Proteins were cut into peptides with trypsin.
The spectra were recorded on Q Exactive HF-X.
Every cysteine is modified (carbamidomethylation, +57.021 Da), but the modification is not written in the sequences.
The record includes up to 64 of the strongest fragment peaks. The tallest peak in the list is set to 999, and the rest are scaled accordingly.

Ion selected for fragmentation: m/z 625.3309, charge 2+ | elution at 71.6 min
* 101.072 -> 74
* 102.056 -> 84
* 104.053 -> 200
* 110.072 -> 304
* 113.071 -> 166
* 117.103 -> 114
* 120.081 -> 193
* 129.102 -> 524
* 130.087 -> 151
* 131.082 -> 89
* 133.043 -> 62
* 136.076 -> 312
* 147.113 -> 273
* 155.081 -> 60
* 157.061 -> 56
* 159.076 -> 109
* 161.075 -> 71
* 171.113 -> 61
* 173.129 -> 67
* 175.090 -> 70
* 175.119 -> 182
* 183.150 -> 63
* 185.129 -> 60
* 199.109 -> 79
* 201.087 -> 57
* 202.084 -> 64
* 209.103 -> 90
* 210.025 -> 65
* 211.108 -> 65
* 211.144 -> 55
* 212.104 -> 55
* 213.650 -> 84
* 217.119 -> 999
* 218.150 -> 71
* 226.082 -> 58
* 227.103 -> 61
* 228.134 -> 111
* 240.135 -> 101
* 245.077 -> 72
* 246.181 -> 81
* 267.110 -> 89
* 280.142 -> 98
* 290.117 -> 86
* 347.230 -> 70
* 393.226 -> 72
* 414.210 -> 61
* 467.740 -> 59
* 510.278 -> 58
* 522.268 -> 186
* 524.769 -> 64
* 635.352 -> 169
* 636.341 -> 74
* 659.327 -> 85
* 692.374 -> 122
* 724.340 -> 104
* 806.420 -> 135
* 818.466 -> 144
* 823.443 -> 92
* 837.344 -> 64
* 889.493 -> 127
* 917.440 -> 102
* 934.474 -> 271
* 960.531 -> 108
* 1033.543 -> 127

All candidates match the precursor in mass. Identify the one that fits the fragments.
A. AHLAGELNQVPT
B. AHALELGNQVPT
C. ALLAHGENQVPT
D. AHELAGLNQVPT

B
Ion types: b and y; matched: 8 for A, 11 for B, 7 for C and 8 for D.

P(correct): 99%
Peak annotations:
mz,ion
101.072,imm. Q
102.056,y1-H2O
110.072,imm. H
199.109,y2-H2O
209.103,b2
217.119,y2
280.142,b3
393.226,b4
467.740,b9++
522.268,b5
635.352,b6
692.374,b7
806.420,b8
917.440,b9-NH3
934.474,b9
1033.543,b10